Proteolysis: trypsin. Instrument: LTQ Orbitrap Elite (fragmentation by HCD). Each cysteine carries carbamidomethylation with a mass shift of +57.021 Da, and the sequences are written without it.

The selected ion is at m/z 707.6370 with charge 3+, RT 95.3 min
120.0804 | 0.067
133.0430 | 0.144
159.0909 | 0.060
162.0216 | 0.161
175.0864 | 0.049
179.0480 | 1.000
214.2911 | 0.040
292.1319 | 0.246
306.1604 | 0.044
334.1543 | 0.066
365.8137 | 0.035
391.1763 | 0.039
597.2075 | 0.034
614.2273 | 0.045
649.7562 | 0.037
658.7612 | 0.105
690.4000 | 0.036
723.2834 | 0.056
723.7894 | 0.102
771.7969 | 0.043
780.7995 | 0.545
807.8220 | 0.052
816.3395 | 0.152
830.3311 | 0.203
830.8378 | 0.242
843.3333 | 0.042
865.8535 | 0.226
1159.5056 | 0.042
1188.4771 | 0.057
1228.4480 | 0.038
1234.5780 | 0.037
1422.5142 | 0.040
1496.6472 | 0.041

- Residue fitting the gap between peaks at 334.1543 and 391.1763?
  The separation is 57.0220, consistent with glycine (G) at residue mass 57.0215.

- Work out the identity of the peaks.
  120.0804  F immonium
133.0430  C(cam) immonium
159.0909  W immonium
179.0480  y1
292.1319  y2
306.1604  a2
334.1543  b2
391.1763  b3
649.7562  b10-H2O^2
658.7612  b10^2
723.2834  b11^2
771.7969  b12-H2O^2
780.7995  b12^2
830.3311  b13^2
830.8378  b13^2 13C
865.8535  b14^2
1188.4771  b9

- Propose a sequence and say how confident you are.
  FWGFHDCTHQEDVAVIC, firm, 99%

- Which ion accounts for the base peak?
  m/z 179.0480 is identified as y1, representing the last residue (C), charge 1+.

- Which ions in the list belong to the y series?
  y1 and y2.

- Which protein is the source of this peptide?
  CD5 antigen-like (CD5L, O43866), residues 329 to 345.

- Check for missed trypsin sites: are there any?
  There are none.